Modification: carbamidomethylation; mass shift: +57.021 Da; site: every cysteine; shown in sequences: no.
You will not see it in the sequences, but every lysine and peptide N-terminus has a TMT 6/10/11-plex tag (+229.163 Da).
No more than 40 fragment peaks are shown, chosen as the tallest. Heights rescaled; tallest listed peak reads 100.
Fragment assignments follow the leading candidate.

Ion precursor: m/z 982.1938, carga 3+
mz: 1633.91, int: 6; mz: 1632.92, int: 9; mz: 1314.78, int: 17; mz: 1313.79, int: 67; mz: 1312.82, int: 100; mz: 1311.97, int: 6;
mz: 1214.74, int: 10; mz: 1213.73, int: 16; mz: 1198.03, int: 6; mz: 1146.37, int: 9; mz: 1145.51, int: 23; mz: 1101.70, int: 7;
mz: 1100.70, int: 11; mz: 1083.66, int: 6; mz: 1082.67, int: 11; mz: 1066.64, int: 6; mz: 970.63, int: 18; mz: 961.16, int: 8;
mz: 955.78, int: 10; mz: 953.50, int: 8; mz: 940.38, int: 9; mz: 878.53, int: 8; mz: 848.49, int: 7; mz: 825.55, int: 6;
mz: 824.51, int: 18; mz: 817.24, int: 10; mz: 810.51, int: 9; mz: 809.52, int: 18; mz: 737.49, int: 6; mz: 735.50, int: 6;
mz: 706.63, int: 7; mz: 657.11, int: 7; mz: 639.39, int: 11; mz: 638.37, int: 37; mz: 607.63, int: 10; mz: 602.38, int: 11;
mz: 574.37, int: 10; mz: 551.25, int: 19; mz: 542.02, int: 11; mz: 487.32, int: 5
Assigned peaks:
  551.25 y4
  607.63 b8++
  638.37 y5
  639.39 y5 isotope
  657.11 b9++
  737.49 y6
  817.24 y14++
  824.51 y7
  825.55 y7 isotope
  940.38 b14++
  953.50 y8
  970.63 y17-H2O++ or b6-NH3
  1066.64 y9
  1082.67 b7-H2O
  1100.70 b7
  1101.70 b7 isotope
  1198.03 b19++
  1213.73 b8
  1214.74 b8 isotope
  1312.82 b9
  1313.79 b9 isotope
  1632.92 y14
  1633.91 y14 isotope
Possible peptides:
1. NWINETILVPLVQEIESVSTQM[Oxidation]R (prob. 90%)
Chemical formula: C127[13C]4H215N32[15N]O41S | Mass error: +0.6 ppm | Backbone bonds with an ion: 9 of 22 | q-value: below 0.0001 | Source protein: Transmembrane protein 209 (TMEM209, Q96SK2) | Protein's organism: Homo sapiens

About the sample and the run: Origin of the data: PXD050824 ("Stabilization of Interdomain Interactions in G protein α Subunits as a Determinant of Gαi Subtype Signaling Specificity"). The sample under study is from Homo sapiens. Protein cleavage by trypsin. Instrument: Orbitrap Fusion (fragmentation by CID). Fragment m/z values are accurate only to about 0.5.